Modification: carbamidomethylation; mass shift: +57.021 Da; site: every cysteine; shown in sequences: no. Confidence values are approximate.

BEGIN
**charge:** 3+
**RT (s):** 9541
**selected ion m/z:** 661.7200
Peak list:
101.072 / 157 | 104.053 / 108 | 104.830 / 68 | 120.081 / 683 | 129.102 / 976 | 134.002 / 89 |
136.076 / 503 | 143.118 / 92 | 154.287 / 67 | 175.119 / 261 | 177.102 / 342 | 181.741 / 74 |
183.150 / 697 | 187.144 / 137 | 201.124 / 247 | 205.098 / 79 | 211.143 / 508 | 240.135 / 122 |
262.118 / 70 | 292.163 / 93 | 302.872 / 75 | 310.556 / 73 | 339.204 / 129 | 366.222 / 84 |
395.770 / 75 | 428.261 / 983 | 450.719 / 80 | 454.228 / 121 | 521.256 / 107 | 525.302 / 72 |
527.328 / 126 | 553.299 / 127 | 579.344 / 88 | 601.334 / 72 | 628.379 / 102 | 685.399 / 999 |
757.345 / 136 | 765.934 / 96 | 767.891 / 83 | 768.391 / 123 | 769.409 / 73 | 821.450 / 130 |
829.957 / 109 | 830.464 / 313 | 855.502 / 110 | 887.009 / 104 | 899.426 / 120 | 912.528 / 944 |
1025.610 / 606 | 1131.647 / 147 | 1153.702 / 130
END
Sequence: LPLQDVYKIGGIGTVPVGR via the M+1 peak
Posterior probability: 0.90
Could also be: none
Formula: C91H152N24O25
Calculated monoisotopic mass: 1981.1360 Da
Share of listed intensity explained: 63%
Bond coverage: 12 of 18
Ions assigned:
| m/z | ion |
|---|---|
| 101.072 | imm Q |
| 136.076 | imm Y |
| 175.119 | y1 |
| 183.150 | a2 |
| 201.124 | int TV |
| 211.143 | b2 |
| 292.163 | int YK |
| 339.204 | int PLQ |
| 428.261 | y4 |
| 454.228 | int PLQD |
| 527.328 | y5 |
| 553.299 | int PLQDV |
| 628.379 | y6 |
| 685.399 | y7 |
| 765.934 | y15^2 |
| 821.450 | y16-NH3^2 |
| 829.957 | y16^2 |
| 830.464 | y16^2 isotope |
| 855.502 | y9 |
| 912.528 | y10 |
| 1025.610 | y11 |
| 1153.702 | y12 |

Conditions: The sample under study is from Homo sapiens. Sample conditions: material: peripheral blood mononuclear cells; treatment: inflammatory stimulation plus dexamethasone; extract: nuclear proteins; method: Q Exactive LC-MS/MS. Cleavage enzyme: trypsin. How were the ions fragmented? By HCD.